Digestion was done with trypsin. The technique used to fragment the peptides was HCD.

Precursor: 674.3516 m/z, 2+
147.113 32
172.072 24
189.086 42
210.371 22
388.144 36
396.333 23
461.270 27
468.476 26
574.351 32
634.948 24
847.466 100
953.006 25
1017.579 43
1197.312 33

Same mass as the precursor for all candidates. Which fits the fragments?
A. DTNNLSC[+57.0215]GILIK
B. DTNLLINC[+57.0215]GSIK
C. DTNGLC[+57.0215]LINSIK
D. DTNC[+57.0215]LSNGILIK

Select C (DTNGLC[+57.0215]LINSIK). A count of matched b and y ions gives 2 for A, 2 for B, 6 for C and 2 for D.

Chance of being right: 99%
Peak assignments: 147.113 = y1 | 461.270 = y4 | 574.351 = y5 | 847.466 = y7 | 1017.579 = y9 | 388.144 = b4 | 189.086 = a2 | 172.072 = internal-NG